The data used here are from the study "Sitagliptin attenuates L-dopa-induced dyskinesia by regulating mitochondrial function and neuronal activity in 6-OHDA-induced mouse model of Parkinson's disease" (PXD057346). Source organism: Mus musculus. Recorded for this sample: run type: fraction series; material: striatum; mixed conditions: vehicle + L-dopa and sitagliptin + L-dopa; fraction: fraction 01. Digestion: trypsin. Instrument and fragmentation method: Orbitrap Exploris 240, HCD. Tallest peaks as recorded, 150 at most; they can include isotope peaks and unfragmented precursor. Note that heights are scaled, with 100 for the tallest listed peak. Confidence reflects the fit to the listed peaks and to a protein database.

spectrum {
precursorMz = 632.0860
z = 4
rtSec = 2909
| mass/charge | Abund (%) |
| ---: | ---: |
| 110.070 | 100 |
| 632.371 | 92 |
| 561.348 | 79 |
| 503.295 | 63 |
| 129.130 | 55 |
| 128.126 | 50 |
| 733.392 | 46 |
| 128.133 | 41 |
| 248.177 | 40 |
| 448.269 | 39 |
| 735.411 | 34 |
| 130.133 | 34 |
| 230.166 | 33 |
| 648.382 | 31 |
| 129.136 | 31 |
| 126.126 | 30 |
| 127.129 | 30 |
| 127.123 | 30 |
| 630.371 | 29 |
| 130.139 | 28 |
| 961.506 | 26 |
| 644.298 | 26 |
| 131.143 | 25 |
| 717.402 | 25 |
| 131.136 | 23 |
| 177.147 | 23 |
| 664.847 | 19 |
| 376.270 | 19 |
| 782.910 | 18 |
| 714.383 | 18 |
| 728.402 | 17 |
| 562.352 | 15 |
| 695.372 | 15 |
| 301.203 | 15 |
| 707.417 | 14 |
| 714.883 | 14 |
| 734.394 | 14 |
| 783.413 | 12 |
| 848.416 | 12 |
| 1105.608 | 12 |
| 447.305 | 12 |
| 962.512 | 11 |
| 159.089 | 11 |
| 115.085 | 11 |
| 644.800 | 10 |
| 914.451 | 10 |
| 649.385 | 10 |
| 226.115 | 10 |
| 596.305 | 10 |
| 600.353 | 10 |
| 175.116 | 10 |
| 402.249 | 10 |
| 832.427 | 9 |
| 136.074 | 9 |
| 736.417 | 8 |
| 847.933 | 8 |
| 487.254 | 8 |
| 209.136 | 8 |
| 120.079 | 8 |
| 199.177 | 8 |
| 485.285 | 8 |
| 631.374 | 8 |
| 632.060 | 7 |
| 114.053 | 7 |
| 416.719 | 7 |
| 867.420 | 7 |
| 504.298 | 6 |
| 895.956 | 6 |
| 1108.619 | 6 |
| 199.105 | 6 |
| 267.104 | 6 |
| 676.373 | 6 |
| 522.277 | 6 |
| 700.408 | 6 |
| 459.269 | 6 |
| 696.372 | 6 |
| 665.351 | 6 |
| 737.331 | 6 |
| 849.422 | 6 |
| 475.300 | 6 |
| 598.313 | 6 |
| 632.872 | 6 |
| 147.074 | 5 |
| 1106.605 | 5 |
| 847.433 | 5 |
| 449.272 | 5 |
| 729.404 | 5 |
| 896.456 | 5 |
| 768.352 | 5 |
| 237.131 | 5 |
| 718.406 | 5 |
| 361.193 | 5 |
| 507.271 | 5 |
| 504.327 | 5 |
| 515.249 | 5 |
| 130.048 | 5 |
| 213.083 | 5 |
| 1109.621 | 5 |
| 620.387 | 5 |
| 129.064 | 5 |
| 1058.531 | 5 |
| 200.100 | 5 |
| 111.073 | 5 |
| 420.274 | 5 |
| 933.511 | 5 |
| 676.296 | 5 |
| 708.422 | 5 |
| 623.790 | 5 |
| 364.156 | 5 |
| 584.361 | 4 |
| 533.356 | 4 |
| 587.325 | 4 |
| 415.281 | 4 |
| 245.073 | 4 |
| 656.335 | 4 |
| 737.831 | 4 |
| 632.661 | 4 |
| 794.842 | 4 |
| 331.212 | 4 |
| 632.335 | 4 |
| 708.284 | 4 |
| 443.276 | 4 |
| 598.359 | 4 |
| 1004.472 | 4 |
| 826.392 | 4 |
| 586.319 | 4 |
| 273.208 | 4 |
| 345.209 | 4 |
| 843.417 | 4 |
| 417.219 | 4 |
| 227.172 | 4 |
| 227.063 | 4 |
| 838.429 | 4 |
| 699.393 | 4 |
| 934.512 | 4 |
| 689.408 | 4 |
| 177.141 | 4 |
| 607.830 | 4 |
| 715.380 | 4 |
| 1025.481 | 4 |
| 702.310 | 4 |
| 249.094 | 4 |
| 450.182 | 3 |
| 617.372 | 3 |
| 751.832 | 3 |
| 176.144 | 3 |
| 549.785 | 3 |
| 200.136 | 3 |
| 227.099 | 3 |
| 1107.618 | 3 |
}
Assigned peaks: y1 +Q (147.07), y2 +K[TMT6plex] (504.33), y3 +G (561.35), y4 +N[Deamidated] (676.37), y5 +G (733.39), y6 +N[Deamidated] (848.42), y9^2 +RPI (607.83), y10^2 +N (664.85), y11^2 +V (714.38), y13^2 +EH (847.43), y14^2 +P (895.96), b1 +[TMT6plex]-A (301.20), b2 +F (448.27), b4 +LS (648.38), b5 +S (735.41), b7 +PE (961.51), b8^2 +H (549.79), b12^2 (782.91), b12^3 (522.28), b14^3 +IN[Deamidated] (598.31), y1-H2O (129.06), y10-NH3^2 (656.34), y13-H2O^2 (838.43), b4-H2O (630.37), b5-H2O (717.40), a1 (273.21), a2 (420.27), a3 (533.36), a4 (620.39), a5 (707.42), a7 (933.51), int. PE-CO (199.11), int. HV-CO (209.14), int. PE (227.10), int. HV (237.13), int. EH-H2O (249.09), int. EH (267.10), int. PEH (364.16), int. GK[TMT6plex] (415.28), int. HVNR (507.27), int. GN[Deamidated]GK[TMT6plex] (587.33), Imm-H (110.07), Imm-F (120.08), whole tag (230.17), reporter (126.13), reporter (127.12), reporter (127.13), reporter (128.13), reporter (128.13), reporter (129.13), reporter (129.14), reporter (130.13), reporter (130.14), reporter (131.14), reporter (131.14), Imm-H+i (111.07), b2+i (449.27), y3+i (562.35), b4-H2O+i (631.37), b4+i (649.39), y10^2+i (665.35), a5+i (708.42), y11^2+i (714.88), y11^2+2i (715.38), b5-H2O+i (718.41), y5+i (734.39), b5+i (736.42), b12^2+i (783.41), y13^2+i (847.93), y6+i (849.42), y14^2+i (896.46), a7+i (934.51), b7+i (962.51)
Best match: [TMT6plex]-AFLSSPEHVNRPIN[Deamidated]GN[Deamidated]GK[TMT6plex]Q
Match probability: 95%
Not ruled out: -
Elemental formula: C105[13C]8H179N29[15N]2O34
Calculated mass: 2524.3440 Da
Bond coverage: 16 of 18
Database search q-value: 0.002
Residues whose order the peaks leave open: L3-S4, R11-P12